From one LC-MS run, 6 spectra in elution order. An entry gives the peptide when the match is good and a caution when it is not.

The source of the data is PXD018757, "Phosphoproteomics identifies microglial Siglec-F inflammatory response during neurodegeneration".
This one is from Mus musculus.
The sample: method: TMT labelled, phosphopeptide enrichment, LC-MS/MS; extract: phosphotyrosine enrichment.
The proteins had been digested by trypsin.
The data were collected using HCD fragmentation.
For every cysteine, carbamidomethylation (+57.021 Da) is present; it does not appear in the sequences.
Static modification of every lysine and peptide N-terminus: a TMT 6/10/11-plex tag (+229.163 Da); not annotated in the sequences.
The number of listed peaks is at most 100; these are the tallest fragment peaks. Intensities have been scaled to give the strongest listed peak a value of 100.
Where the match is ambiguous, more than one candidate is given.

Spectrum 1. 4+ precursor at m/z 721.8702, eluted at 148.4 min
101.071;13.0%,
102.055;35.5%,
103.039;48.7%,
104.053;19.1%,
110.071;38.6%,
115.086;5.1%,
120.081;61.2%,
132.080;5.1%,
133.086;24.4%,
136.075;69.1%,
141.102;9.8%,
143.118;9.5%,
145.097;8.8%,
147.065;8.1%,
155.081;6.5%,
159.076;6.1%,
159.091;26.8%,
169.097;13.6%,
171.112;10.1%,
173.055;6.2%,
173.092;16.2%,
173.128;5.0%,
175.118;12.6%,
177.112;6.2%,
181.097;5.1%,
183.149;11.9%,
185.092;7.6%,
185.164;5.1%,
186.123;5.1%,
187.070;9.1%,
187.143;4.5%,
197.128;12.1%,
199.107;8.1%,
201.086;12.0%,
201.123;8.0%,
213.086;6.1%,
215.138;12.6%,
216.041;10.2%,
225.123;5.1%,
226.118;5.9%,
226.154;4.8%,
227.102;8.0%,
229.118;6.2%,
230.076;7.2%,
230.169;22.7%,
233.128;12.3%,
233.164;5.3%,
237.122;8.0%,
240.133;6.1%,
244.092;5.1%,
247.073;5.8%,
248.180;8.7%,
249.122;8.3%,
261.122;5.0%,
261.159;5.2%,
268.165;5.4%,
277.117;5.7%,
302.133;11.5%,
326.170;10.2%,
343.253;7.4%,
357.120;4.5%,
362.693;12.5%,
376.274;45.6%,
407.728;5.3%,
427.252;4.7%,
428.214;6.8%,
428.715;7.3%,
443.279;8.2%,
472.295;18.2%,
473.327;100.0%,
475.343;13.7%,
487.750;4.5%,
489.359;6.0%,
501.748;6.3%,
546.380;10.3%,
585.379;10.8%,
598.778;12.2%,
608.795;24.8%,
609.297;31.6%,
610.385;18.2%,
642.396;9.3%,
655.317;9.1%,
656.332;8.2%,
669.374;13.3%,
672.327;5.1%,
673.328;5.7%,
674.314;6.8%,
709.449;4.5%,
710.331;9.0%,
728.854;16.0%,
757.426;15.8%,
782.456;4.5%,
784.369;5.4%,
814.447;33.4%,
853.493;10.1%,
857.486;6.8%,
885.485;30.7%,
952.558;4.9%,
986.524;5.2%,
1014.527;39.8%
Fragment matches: 376.274 is y1; 473.327 is y2; 610.385 is y3; 709.449 is y4; 598.778 is y7++; 655.317 is y8++; 728.854 is y9++; 343.253 is b1; 472.295 is b2; 585.379 is b3; 642.396 is b4; 757.426 is b5; 814.447 is b6; 885.485 is b7; 1014.527 is b8; 784.369 is y10-H2O++; 857.486 is a7; 143.118 is IG-CO internal; 145.097 is TA-CO internal; 155.081 is TA-H2O internal; 171.112 is IG internal; 173.055 is GD internal; 173.092 is TA internal; 187.143 is LT-CO internal; 197.128 is LT-H2O internal; 201.086 is AE internal; 201.123 is EV-CO internal; 215.138 is LT internal; 229.118 is EV internal; 230.076 is GDG internal; 233.164 is FL-CO internal; 244.092 is DGA internal; 249.122 is EF-CO internal; 261.159 is FL internal; 277.117 is EF internal; 302.133 is TAE internal; 357.120 is LY(ph) internal; 102.055 is imm E; 110.071 is imm H; 120.081 is imm F; 136.075 is imm Y; 216.041 is imm Y(ph); 230.169 is whole tag
Shortlist:
  IEIGDGAELTAEFLY(ph)DEVHPK (90%)
PTMs: phosphorylation on Y15
From protein: Twinfilin-2 (Twf2, Q9Z0P5)
Observed mass: 2883.452 Da
Order taken from the database: L9-E12, Y15-E17

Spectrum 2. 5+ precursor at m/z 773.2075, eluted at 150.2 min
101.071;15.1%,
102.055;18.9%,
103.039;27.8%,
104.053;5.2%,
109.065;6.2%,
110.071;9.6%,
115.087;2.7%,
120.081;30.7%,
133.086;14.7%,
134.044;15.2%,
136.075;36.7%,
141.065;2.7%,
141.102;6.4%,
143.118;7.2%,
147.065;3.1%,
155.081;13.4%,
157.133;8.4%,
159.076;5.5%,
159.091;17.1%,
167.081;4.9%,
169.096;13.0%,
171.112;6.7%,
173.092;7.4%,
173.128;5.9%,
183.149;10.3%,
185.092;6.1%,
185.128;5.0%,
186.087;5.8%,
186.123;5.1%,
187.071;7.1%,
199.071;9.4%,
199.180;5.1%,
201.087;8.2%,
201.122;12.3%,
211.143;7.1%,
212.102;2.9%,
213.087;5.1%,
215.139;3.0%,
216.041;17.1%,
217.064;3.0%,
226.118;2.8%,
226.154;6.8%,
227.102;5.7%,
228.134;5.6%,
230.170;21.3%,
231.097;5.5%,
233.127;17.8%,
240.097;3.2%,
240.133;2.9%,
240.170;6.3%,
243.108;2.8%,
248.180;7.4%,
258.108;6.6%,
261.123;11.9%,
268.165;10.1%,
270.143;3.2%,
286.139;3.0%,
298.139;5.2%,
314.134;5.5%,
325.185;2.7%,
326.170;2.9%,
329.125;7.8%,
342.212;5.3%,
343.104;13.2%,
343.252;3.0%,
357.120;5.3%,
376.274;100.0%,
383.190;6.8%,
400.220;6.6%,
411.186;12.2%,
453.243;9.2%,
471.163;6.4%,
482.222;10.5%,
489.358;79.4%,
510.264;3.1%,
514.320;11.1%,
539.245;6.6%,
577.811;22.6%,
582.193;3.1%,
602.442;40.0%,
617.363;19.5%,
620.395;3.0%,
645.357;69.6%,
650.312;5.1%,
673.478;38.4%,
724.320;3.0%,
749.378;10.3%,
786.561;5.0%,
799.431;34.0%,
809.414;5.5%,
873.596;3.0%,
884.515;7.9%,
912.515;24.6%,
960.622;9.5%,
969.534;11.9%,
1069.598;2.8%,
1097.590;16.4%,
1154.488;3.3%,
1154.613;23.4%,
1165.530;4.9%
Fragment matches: 376.274 is y1; 489.358 is y2; 602.442 is y3; 673.478 is y4; 786.561 is y5; 873.596 is y6; 960.622 is y7; 343.252 is b1; 514.320 is b4; 645.357 is b5; 799.431 is b7; 912.515 is b8; 969.534 is b9; 1097.590 is b10; 1154.613 is b11; 617.363 is a5; 884.515 is a8; 1069.598 is a10; 141.102 is AP-CO internal; 143.118 is GL-CO internal; 155.081 is PG internal; 157.133 is LA-CO internal; 159.076 is DA-CO internal; 169.096 is AP internal; 171.112 is GL internal; 173.092 is TA internal; 173.128 is IS-CO internal; 185.128 is LA internal; 186.087 is GQ internal; 187.071 is DA internal; 201.087 is AE internal; 201.122 is IS internal; 228.134 is QV internal; 240.097 is EQ-H2O internal; 240.133 is APA internal; 243.108 is GQG internal; 258.108 is EQ internal; 268.165 is PGL internal; 286.139 is AVD internal; 314.134 is PTD internal; 325.185 is PGLG internal; 329.125 is Y(ph)I-CO internal; 343.104 is VY(ph) internal; 357.120 is Y(ph)I internal; 383.190 is PAVD internal; 411.186 is PPTD internal; 453.243 is PGLGQ internal; 471.163 is QVY(ph) internal; 482.222 is PPTDA internal; 510.264 is PGLGQG internal; 101.071 is imm Q; 102.055 is imm E; 104.053 is imm M; 136.075 is imm Y; 216.041 is imm Y(ph); 230.170 is whole tag
Shortlist:
  LGGGMPGLGQGPPTDAPAVDTAEQVY(ph)ISSLALLK (75%)
  LGGGMPGLGQGPPT(ph)DAPAVDTAEQVYISSLALLK (10%)
From protein: 26S proteasome non-ATPase regulatory subunit 14 (Psmd14, O35593)
Observed mass: 3861.001 Da

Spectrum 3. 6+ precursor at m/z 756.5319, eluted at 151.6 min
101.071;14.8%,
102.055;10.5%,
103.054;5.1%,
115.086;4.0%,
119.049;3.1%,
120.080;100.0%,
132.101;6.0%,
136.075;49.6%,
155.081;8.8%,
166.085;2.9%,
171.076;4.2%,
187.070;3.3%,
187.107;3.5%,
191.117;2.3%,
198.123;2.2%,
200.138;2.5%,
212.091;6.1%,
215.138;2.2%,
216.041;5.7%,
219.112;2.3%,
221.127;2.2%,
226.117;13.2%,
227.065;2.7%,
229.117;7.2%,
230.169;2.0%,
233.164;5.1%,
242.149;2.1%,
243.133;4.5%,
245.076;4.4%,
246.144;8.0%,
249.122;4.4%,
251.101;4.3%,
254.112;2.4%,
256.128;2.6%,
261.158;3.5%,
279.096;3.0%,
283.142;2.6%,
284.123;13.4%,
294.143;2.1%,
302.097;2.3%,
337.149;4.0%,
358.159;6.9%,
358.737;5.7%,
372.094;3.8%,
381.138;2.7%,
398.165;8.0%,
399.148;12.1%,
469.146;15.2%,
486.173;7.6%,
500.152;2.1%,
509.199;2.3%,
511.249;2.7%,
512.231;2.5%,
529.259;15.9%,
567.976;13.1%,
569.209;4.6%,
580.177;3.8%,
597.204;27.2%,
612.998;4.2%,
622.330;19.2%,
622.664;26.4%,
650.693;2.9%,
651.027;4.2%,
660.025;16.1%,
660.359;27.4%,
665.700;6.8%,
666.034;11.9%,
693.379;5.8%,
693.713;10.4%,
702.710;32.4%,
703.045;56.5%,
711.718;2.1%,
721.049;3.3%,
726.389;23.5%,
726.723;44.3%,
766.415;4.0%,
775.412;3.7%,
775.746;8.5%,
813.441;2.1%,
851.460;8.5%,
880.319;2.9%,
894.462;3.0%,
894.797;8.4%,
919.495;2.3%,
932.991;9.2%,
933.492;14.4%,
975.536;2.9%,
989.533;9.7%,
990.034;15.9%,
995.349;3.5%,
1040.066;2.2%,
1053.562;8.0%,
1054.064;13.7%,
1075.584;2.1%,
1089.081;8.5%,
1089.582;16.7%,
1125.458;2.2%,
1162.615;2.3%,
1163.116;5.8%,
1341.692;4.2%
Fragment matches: 132.101 is y1; 246.144 is y2; 529.259 is y5; 1125.458 is y9; 358.737 is b2++; 851.460 is b10++; 567.976 is b10+++; 932.991 is b11++; 622.330 is b11+++; 989.533 is b12++; 660.025 is b12+++; 1053.562 is b13++; 702.710 is b13+++; 1089.081 is b14++; 726.389 is b14+++; 1162.615 is b15++; 775.412 is b15+++; 894.462 is b18+++; 229.117 is y2-NH3; 358.159 is y3-NH3; 511.249 is y5-H2O; 512.231 is y5-NH3; 284.123 is PGE internal; 398.165 is PGEN internal; 469.146 is PQY(ph) internal; 500.152 is QY(ph)Q internal; 597.204 is PQY(ph)Q internal; 101.071 is imm Q; 102.055 is imm E; 120.080 is imm F; 136.075 is imm Y; 216.041 is imm Y(ph); 230.169 is whole tag; 622.664 is b11+++ M+1; 660.359 is b12+++ M+1; 703.045 is b13+++ M+1; 726.723 is b14+++ M+1; 775.746 is b15+++ M+1; 894.797 is b18+++ M+1; 933.492 is b11++ M+1; 990.034 is b12++ M+1; 1054.064 is b13++ M+1; 1089.582 is b14++ M+1; 1163.116 is b15++ M+1
Shortlist:
  KEPEERPTFEYLQAFLEDYFTSTEPQY(ph)QPGENL (80%)
  KEPEERPTFEYLQAFLEDY(ph)FTSTEPQYQPGENL (5%)
From protein: Proto-oncogene tyrosine-protein kinase Src (Src, P05480)
Observed mass: 4533.148 Da

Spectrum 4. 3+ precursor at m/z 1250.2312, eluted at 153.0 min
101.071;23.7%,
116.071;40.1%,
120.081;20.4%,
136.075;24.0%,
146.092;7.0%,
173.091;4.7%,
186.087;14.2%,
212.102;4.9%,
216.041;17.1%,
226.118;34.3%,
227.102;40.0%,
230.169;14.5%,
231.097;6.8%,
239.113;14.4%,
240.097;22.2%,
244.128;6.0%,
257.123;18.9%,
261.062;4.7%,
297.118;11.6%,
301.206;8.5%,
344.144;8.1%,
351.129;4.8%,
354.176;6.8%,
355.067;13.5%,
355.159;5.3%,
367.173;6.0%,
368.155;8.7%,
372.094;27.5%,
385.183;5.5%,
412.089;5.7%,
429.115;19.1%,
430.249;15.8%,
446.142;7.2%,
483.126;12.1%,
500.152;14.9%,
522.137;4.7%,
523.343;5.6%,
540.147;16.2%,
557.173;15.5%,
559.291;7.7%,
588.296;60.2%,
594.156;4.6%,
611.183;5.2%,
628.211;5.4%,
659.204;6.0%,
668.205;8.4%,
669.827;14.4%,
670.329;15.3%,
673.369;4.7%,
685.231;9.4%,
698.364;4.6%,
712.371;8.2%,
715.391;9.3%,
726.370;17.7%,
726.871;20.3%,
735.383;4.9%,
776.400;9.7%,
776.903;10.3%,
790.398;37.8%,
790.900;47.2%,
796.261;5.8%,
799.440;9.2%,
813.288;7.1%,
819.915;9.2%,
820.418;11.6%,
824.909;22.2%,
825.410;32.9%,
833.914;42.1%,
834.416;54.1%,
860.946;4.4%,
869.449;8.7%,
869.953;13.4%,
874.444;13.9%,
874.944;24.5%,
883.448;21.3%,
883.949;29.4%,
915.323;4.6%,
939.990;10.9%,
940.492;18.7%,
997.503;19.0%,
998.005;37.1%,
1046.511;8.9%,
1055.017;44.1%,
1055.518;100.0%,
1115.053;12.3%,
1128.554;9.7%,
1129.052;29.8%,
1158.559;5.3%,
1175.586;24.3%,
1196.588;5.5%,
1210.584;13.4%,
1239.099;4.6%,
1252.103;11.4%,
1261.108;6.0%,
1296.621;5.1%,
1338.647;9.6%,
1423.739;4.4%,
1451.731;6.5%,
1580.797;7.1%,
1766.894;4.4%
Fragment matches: 116.071 is y1; 244.128 is y2; 301.206 is b1; 430.249 is b2; 559.291 is b3; 715.391 is b4; 1175.586 is b8; 588.296 is b8++; 1338.647 is b9; 669.827 is b9++; 1451.731 is b10; 726.370 is b10++; 790.398 is b11++; 833.914 is b12++; 883.448 is b13++; 939.990 is b14++; 997.503 is b15++; 1055.017 is b16++; 1128.554 is b17++; 226.118 is y2-H2O; 227.102 is y2-NH3; 354.176 is y3-H2O; 355.159 is y3-NH3; 698.364 is b4-NH3; 1158.559 is b8-NH3; 824.909 is b12-H2O++; 874.444 is b13-H2O++; 1046.511 is b16-NH3++; 1423.739 is a10; 344.144 is LDD internal; 385.183 is QQQ internal; 101.071 is imm Q; 120.081 is imm F; 136.075 is imm Y; 216.041 is imm Y(ph); 230.169 is whole tag; 670.329 is b9++ M+1; 726.871 is b10++ M+1; 790.900 is b11++ M+1; 825.410 is b12-H2O++ M+1; 834.416 is b12++ M+1; 874.944 is b13-H2O++ M+1; 883.949 is b13++ M+1; 940.492 is b14++ M+1; 998.005 is b15++ M+1; 1055.518 is b16++ M+1
Shortlist:
  AEERPTFDYLQSVLDDFY(ph)TATEGQYQQQP (50%)
  AEERPTFDYLQSVLDDFYTATEGQY(ph)QQQP (45%)
From protein: Tyrosine-protein kinase Lyn (Lyn, P25911)
Observed mass: 3747.672 Da

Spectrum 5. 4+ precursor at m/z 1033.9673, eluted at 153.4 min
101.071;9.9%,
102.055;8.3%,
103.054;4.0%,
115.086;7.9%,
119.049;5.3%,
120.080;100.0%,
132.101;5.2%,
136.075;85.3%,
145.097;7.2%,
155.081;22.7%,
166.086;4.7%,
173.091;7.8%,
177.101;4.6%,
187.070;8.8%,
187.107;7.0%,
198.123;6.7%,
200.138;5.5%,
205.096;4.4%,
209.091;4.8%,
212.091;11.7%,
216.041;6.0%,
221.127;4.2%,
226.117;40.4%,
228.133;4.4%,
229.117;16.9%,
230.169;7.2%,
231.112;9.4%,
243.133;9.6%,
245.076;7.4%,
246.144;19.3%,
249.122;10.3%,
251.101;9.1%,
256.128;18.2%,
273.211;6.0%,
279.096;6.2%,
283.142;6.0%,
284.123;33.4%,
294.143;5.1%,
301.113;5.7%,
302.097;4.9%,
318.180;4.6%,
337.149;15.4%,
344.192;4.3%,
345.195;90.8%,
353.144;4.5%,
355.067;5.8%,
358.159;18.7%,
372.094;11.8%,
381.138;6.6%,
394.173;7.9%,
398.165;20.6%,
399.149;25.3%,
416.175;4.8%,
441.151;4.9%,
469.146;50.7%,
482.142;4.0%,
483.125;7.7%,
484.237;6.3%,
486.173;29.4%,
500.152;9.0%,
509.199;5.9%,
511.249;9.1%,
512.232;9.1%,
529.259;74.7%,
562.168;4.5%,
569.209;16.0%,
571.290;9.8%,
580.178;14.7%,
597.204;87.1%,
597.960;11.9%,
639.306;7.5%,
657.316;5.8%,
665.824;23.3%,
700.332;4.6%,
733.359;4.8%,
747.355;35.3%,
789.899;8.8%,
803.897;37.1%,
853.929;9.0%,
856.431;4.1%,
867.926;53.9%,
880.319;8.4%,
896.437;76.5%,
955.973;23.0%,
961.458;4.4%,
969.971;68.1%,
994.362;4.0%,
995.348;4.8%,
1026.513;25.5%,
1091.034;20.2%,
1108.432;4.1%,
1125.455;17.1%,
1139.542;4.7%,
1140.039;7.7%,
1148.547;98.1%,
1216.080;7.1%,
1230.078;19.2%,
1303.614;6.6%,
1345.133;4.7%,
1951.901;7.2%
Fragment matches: 132.101 is y1; 246.144 is y2; 529.259 is y5; 657.316 is y6; 1125.455 is y9; 345.195 is b1; 571.290 is b3; 700.332 is b4; 856.431 is b5; 665.824 is b9++; 747.355 is b10++; 803.897 is b11++; 867.926 is b12++; 896.437 is b13++; 969.971 is b14++; 1026.513 is b15++; 1091.034 is b16++; 1148.547 is b17++; 1230.078 is b18++; 1303.614 is b19++; 228.133 is y2-H2O; 229.117 is y2-NH3; 358.159 is y3-NH3; 511.249 is y5-H2O; 512.232 is y5-NH3; 639.306 is y6-H2O; 1108.432 is y9-NH3; 961.458 is b14-NH3++; 1139.542 is b17-H2O++; 1140.039 is b17-NH3++; 1345.133 is b20-H2O++; 145.097 is TA-CO internal; 155.081 is PG internal; 173.091 is TA internal; 177.101 is GF-CO internal; 187.070 is GE internal; 198.123 is PQ-CO internal; 205.096 is GF internal; 221.127 is TF-CO internal; 226.117 is PQ internal; 231.112 is TF-H2O internal; 243.133 is LE internal; 245.076 is ED internal; 249.122 is TF internal; 251.101 is DY-CO internal; 279.096 is DY internal; 284.123 is PGE internal; 301.113 is GEN internal; 318.180 is GFL internal; 372.094 is QY(ph) internal; 398.165 is PGEN internal; 469.146 is PQY(ph) internal; 500.152 is QY(ph)Q internal; 597.204 is PQY(ph)Q internal; 101.071 is imm Q; 102.055 is imm E; 120.080 is imm F; 136.075 is imm Y; 216.041 is imm Y(ph); 230.169 is whole tag
Shortlist:
  DPEERPTFEYLQGFLEDYFTATEPQY(ph)QPGENL (99%)
PTMs: phosphorylation on Y26
From protein: Tyrosine-protein kinase Fyn (Fyn, P39688)
Observed mass: 4131.840 Da
Order taken from the database: P2-E3, P6-E9, T20-E23, P24-Y26, P28-E30

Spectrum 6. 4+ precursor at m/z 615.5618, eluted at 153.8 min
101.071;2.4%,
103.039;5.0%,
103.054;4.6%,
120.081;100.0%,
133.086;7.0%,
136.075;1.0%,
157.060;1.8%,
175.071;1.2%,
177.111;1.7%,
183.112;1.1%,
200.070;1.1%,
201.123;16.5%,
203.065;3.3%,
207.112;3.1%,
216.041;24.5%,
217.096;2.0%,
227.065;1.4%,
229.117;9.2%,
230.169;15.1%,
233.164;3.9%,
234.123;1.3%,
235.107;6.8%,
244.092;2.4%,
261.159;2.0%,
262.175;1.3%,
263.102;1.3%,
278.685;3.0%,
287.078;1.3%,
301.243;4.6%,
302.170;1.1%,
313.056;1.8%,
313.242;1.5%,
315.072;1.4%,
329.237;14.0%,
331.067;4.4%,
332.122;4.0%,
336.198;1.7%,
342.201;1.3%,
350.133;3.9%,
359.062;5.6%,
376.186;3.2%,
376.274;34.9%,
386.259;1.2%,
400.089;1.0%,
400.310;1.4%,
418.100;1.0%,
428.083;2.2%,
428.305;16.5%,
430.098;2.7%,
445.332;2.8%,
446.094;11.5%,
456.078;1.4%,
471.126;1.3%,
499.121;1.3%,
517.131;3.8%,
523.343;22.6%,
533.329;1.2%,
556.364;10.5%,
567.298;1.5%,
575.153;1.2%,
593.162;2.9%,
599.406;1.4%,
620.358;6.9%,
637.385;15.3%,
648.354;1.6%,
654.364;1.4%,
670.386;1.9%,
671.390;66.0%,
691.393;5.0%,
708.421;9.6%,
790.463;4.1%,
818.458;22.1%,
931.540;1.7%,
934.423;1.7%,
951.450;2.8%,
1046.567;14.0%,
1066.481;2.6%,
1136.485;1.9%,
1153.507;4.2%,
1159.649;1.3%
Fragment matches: 376.274 is y1; 523.343 is y2; 262.175 is y2++; 637.385 is y3; 708.421 is y4; 951.450 is y5; 1066.481 is y6; 1153.507 is y7; 329.237 is b1; 428.305 is b2; 556.364 is b3; 671.390 is b4; 818.458 is b5; 931.540 is b6; 1046.567 is b7; 1159.649 is b8; 620.358 is y3-NH3; 691.393 is y4-NH3; 934.423 is y5-NH3; 1136.485 is y7-NH3; 654.364 is b4-NH3; 301.243 is a1; 400.310 is a2; 790.463 is a5; 175.071 is SD-CO internal; 201.123 is ID-CO internal; 203.065 is SD internal; 207.112 is FS-CO internal; 217.096 is FS-H2O internal; 229.117 is ID internal; 233.164 is FI-CO internal; 235.107 is FS internal; 244.092 is QD internal; 261.159 is FI internal; 263.102 is DF internal; 287.078 is Y(ph)A-CO internal; 315.072 is Y(ph)A internal; 331.067 is DY(ph)-CO internal; 332.122 is FSD-H2O internal; 342.201 is IDI internal; 350.133 is FSD internal; 359.062 is DY(ph) internal; 376.186 is DFI internal; 428.083 is SDY(ph)-H2O internal; 430.098 is DY(ph)A internal; 446.094 is SDY(ph) internal; 517.131 is SDY(ph)A internal; 593.162 is FSDY(ph) internal; 101.071 is imm Q; 120.081 is imm F; 136.075 is imm Y; 216.041 is imm Y(ph); 230.169 is whole tag
Shortlist:
  VVQDFIDIFSDY(ph)ANFK (99%)
PTMs: phosphorylation on Y12
From protein: Receptor-type tyrosine-protein phosphatase epsilon (Ptpre, P49446)
Observed mass: 2458.218 Da
Order taken from the database: none